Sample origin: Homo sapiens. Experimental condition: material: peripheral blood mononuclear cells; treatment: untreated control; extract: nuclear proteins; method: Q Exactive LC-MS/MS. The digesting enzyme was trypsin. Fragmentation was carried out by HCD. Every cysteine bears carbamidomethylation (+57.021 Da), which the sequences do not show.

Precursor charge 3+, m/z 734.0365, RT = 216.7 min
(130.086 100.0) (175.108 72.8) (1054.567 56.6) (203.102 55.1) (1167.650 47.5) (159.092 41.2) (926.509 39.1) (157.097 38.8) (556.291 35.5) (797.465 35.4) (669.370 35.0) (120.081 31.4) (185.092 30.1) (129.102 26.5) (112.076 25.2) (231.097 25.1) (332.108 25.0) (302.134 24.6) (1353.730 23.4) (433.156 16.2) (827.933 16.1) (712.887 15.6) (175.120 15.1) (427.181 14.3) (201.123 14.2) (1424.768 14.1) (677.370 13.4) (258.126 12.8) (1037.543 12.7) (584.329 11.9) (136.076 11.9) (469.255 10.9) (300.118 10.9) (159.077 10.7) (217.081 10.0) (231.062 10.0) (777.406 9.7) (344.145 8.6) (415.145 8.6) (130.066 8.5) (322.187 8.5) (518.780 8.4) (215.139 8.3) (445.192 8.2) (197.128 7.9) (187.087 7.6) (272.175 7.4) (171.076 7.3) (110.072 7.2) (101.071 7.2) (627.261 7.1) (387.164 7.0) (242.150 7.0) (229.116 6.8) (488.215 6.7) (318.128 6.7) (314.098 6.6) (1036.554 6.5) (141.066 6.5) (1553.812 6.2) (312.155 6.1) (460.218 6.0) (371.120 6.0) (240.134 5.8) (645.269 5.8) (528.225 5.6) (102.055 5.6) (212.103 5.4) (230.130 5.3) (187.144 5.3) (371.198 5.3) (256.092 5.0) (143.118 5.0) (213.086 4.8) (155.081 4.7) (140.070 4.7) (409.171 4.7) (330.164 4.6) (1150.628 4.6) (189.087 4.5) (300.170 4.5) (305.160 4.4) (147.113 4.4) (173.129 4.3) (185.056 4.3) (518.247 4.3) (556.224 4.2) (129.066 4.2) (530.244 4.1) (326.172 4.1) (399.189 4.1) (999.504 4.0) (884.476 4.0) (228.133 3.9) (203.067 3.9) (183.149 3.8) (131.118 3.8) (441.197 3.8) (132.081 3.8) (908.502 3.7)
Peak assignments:
- a(2), 175.108
- y(8), 1054.567
- b(2), 203.102
- y(9), 1167.650
- W immonium, 159.092
- y(7), 926.509
- y(4), 556.291
- y(6), 797.465
- y(5), 669.370
- F immonium, 120.081
- b(2)-H2O, 185.092
- TE internal, 231.097
- TDD internal, 332.108
- TEA internal, 302.134
- y(10), 1353.730
- b(4), 433.156
- y(13)²⁺, 827.933
- y(11)²⁺, 712.887
- y(1), 175.120
- LS internal, 201.123
- y(11), 1424.768
- y(10)²⁺, 677.370
- AW internal, 258.126
- y(8)-NH3, 1037.543
- y(9)²⁺, 584.329
- y(3), 469.255
- b(3)-H2O, 300.118
- TD internal, 217.081
- DD internal, 231.062
- y(12)²⁺, 777.406
- DDL internal, 344.145
- b(4)-H2O, 415.145
- y(2), 322.187
- y(8)-H2O²⁺, 518.780
- LT internal, 215.139
- TDDL internal, 445.192
- LT-H2O internal, 197.128
- WL-CO internal, 272.175
- Q immonium, 101.071
- EAW internal, 387.164
- LQ internal, 242.150
- DL internal, 229.116
- TEAW internal, 488.215
- b(3), 318.128
- TDD-H2O internal, 314.098
- y(8)-H2O, 1036.554
- y(12), 1553.812
- DLT-H2O internal, 312.155
- b(5)-H2O, 528.225
- E immonium, 102.055
- AW-CO internal, 230.130
- LT-CO internal, 187.144
- TE-H2O internal, 213.086
- DLT internal, 330.164
- y(9)-NH3, 1150.628
- TD-CO internal, 189.087
- WL internal, 300.170
- y(2)-NH3, 305.160
- LS-CO internal, 173.129
- y(16)²⁺, 999.504
- y(14)²⁺, 884.476
- DD-CO internal, 203.067
- y(7)-H2O, 908.502
Peptide candidates: {"TTDDLTEAWLQEKLSFFR": "high"}
PTMs: none
Molecular formula: C100H150N24O32
Calculated mass: 2199.0848 Da
Precursor mass error: +1.3 ppm
Bonds covered: 16 of 17
From protein: Glia maturation factor gamma (GMFG, O60234)
Measured neutral mass: 2199.088 Da